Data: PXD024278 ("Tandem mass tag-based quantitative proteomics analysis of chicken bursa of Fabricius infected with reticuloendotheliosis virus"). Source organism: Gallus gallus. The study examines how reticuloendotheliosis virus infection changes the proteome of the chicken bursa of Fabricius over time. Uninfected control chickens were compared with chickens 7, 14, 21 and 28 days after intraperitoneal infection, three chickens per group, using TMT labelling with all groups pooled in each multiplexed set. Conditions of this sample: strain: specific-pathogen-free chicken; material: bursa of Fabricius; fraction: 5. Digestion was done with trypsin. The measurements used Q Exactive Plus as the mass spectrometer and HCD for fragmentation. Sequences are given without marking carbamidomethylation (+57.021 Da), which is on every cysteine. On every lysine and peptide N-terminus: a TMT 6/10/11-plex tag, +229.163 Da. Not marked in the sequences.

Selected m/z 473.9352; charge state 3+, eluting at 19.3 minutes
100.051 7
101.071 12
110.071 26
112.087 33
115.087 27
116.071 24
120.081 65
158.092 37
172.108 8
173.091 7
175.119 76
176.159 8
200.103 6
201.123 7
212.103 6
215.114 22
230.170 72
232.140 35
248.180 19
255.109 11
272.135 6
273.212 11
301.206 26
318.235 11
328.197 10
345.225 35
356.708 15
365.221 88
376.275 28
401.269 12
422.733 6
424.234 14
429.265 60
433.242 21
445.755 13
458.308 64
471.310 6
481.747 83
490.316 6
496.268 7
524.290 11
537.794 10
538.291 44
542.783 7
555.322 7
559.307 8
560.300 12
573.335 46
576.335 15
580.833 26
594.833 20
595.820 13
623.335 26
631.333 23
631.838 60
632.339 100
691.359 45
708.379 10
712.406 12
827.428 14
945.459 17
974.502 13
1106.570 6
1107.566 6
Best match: AQFDRDLLGR 0.99
Modifications: only the fixed ones
Molecular formula: C59[13C]4H103N18[15N]O18
Theoretical neutral mass: 1418.7833 Da
Explained intensity: 66%
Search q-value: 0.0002
Neutral mass: 1418.784 Da
Residues whose order the peaks leave open: none
Ions assigned: 101.071 (immonium Q), 112.087 (immonium R-NH3), 120.081 (immonium F), 158.092 (y1-NH3), 175.119 (y1), 215.114 (y2-NH3), 230.170 (whole tag), 232.140 (y2), 272.135 (DR internal), 273.212 (a1), 301.206 (b1), 328.197 (y3-NH3), 345.225 (y3), 356.708 (y6-NH3++), 365.221 (y6++), 401.269 (a2), 422.733 (y7++), 424.234 (b5++), 429.265 (b2), 458.308 (y4), 481.747 (b6++), 496.268 (y8++), 538.291 (b7++), 555.322 (y5-H2O), 559.307 (b3-NH3), 560.300 (y9++), 573.335 (y5), 576.335 (b3), 594.833 (b8++), 691.359 (b4), 712.406 (y6-NH3), 827.428 (y7-NH3), 945.459 (b6-NH3), 974.502 (y8-NH3)